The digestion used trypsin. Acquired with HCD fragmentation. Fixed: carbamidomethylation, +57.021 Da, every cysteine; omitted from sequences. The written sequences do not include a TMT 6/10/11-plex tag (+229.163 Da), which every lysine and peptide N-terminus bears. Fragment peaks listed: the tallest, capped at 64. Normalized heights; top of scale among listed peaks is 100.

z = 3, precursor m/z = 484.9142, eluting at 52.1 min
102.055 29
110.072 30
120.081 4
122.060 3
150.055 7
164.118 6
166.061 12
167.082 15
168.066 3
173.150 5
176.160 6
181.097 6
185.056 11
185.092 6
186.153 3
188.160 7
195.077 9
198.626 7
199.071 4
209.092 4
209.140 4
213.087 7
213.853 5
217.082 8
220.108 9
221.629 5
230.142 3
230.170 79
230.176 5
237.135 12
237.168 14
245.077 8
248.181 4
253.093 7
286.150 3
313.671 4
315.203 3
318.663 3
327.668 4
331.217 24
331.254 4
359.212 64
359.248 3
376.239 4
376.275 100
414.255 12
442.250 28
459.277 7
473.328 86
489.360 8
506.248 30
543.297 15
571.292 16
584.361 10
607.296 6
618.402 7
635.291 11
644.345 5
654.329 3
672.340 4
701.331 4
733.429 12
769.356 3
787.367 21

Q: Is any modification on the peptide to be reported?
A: Yes, as follows: oxidation on M2.

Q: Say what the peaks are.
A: y1 +K at 376.275, y2 +P at 473.328, y2²⁺ at 237.168, b1 +E at 359.212, b2 +M(+15.99) at 506.248, b3 +E at 635.291, y1-NH3 at 359.248, y3-H2O at 584.361, b2-CH4SO at 442.250, b3-CH4SO at 571.292, b4-CH4SO at 672.340, b5-CH4SO at 787.367, a1 at 331.217, a3 at 607.296, int(TD-H2O) at 199.071, int(TD) at 217.082, int(DE) at 245.077, imm. E at 102.055, cleaved tag at 230.170

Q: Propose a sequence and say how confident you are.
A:
1) EM(+15.99)ETDEPK - probable, 95%

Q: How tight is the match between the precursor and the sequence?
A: Calculation gives m/z 484.9146, hence an error of -0.8 ppm.

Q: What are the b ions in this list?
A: b1, b2 and b3.